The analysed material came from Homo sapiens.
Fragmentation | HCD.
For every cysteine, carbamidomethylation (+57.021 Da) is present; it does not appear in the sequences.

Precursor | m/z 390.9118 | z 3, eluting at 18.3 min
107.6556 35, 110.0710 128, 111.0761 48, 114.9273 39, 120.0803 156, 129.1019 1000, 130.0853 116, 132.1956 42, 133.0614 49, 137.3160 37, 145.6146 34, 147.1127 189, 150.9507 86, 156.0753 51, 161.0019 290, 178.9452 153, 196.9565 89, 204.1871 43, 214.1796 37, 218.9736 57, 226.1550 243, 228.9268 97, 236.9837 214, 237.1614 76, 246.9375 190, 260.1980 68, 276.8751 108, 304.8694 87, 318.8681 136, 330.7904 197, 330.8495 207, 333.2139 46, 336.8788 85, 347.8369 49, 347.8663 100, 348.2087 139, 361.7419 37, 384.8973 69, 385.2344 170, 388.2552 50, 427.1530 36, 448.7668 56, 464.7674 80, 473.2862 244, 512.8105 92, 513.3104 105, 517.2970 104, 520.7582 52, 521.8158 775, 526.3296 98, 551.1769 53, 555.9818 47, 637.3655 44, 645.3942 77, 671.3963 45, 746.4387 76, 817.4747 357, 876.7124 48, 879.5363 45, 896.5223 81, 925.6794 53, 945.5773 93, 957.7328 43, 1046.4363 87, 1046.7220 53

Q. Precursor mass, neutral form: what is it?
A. A neutral mass of 1169.714 Da follows from (m/z − 1.00728) × 3.

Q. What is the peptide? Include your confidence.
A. KPKATKEQLK - confident

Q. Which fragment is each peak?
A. 147.11 = y1; 260.20 = y2; 388.26 = y3; 517.30 = y4; 645.39 = y5; 746.44 = y6; 817.47 = y7; 945.58 = y8; 473.29 = y8++; 521.82 = y9++; 226.16 = b2; 526.33 = b5; 512.81 = b9++; 129.10 = y1-H2O; 130.09 = y1-NH3; 385.23 = precursor-NH3+++; 513.31 = b9++ iso1

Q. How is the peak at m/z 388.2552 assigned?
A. At m/z 388.2552 the ion is y3, which denotes the last 3 residues (QLK), charge 1+.

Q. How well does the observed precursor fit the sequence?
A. Calculation gives m/z 390.9117, hence an error of +0.3 ppm.

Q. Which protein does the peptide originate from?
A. Albumin (ALB, P02768), residues 560 to 569.

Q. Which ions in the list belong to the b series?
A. b2, b5 and b9.